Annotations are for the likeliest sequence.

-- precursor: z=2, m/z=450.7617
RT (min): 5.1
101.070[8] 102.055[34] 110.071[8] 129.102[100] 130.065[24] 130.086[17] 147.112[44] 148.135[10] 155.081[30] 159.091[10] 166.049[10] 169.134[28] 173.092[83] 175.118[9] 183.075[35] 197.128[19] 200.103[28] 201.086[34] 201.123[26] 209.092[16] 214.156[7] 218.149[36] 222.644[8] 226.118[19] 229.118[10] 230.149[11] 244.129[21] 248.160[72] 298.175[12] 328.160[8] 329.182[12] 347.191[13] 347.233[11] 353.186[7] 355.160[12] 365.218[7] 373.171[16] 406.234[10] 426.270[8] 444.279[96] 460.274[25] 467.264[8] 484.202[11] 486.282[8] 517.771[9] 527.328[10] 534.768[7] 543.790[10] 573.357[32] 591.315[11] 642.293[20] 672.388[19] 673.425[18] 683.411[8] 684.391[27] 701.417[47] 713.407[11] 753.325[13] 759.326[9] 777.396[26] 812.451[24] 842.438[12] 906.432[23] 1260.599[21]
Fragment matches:
mz,ion
147.11,y(1)
218.15,y(2)
347.19,y(3)
460.27,y(4)
573.36,y(5)
701.42,y(6)
200.10,b(2)
328.16,b(3)
129.10,y(1)-H2O
130.09,y(1)-NH3
201.12,y(2)-NH3
329.18,y(3)-H2O
683.41,y(6)-H2O
684.39,y(6)-NH3
812.45,y(7)-NH3
406.23,y(7)-H2O^2
183.08,b(2)-NH3
101.07,Q immonium
102.06,E immonium
Peptide call: AQQILEAK (tentative); or AQQLIEAK (tentative)
These differ only by I and L, which have the same mass.

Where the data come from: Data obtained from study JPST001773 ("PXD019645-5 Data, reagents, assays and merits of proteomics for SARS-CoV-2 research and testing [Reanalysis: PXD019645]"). Enzymatic digestion was performed using trypsin. Acquisition instrument: Orbitrap Fusion Lumos.